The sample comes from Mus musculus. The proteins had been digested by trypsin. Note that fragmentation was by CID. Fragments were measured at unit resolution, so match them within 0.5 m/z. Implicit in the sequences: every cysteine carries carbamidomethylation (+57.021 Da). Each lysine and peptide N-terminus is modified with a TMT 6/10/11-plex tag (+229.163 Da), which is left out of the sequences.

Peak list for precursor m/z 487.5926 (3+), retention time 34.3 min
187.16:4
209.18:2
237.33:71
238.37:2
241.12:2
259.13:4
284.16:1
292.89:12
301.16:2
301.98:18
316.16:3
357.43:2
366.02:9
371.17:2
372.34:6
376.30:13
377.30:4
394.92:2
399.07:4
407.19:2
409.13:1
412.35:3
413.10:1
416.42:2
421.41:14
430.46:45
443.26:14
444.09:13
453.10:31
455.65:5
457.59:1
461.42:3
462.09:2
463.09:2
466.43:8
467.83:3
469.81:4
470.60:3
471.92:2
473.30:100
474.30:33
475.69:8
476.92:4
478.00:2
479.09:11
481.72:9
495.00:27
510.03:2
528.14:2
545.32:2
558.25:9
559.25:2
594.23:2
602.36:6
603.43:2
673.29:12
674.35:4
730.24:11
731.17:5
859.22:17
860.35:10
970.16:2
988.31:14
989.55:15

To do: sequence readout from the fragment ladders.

The precursor is at m/z 487.5926, its charge is 3+, and its neutral mass is 1459.756 Da.

Here is the y series, read from the C-terminus and starting from water plus a proton (19.018):
y1 376.30: +357.28 = K(+229.16)
y2 473.30: +97.00 = P
y3 602.36: +129.06 = E
Between the last y ion and the whole peptide (MH+): 858.40 = residues left unassigned

Reading the b ions from the N-terminus, with a proton (1.007) as the start:
b2 372.34: +371.33 = maybe A + A, after taking off the terminal +229.16
b3 443.26: +70.92 = A
b4 558.25: +114.99 = D
b5 673.29: +115.04 = D
b6 730.24: +56.95 = G
b7 859.22: +128.98 = E
b8 988.31: +129.09 = E
Taking water and the last b ion from MH+ leaves 454.44 = tentatively K(+229.16) + P, order unknown

What the steps support is [gap 371.33]ADDGEEPK; they leave the rest open.

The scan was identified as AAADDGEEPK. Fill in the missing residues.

(tmt)-AA accounts for the 371.33 gap (calc. 371.237).
Whole peptide: calculated 1459.756 Da, measured 1459.756.

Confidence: high, 99%
Matched peaks: y2^2+ at 237.33; y3^2+ at 301.98; b6^2+ or y4^2+ at 366.02; b2 at 372.34; y1 at 376.30; y1 isotope at 377.30; y5^2+ at 394.92; b7-H2O^2+ at 421.41; b7^2+ at 430.46; b3 at 443.26; y2 at 473.30; y2 isotope at 474.30; precursor-H2O^3+ at 481.72; b8^2+ at 495.00; b4 at 558.25; b4 isotope at 559.25; y3 at 602.36; y3 isotope at 603.43; b5 at 673.29; b5 isotope at 674.35; b6 at 730.24; b6 isotope at 731.17; b7 at 859.22; b7 isotope at 860.35; b8 at 988.31